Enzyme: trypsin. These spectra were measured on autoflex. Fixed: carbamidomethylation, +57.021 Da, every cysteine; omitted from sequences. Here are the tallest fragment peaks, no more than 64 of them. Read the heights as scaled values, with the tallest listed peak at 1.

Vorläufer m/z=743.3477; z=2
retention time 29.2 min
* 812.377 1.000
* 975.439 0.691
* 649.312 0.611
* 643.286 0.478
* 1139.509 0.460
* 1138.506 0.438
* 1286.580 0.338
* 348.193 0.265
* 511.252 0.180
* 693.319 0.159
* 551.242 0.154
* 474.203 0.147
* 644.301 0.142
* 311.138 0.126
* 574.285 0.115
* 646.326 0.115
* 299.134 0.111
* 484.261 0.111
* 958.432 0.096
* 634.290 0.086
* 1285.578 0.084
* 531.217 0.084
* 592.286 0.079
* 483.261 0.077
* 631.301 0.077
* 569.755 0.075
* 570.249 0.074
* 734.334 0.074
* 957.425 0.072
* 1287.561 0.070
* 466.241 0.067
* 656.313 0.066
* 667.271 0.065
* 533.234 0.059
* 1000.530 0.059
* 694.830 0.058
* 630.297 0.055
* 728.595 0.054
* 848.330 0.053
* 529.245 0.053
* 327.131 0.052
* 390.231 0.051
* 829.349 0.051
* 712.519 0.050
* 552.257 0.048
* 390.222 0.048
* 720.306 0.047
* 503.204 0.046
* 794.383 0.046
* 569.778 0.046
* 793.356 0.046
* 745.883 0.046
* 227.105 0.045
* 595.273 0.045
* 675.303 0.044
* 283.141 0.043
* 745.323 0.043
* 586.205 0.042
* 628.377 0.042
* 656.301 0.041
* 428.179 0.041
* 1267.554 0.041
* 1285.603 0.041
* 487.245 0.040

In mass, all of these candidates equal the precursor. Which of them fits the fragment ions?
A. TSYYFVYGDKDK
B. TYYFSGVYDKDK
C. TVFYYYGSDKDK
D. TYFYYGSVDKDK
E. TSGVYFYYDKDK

C, i.e. TVFYYYGSDKDK. For the b and y ions, the match counts are 2 for A, 2 for B, 11 for C, 1 for D and 2 for E.

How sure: firm, 99%
Interpreted peaks: internal FY-CO (283.141), internal FY (311.138), internal YY (327.131), b3 (348.193), y3 (390.231), internal FYY (474.203), a4 (483.261), y4-H2O (487.245), b4 (511.252), y9²⁺ (569.755), y5-H2O (574.285), y5 (592.286), y6-H2O (631.301), y10-H2O²⁺ (634.290), y10²⁺ (643.286), y6 (649.312), b5-H2O (656.313), precursor-H2O²⁺ (734.334), y7-H2O (794.383), y7 (812.377), y8-H2O (957.425), y8-NH3 (958.432), y8 (975.439), y9 (1138.506), y9 13C (1139.509), y10-H2O (1267.554), y10 (1285.578)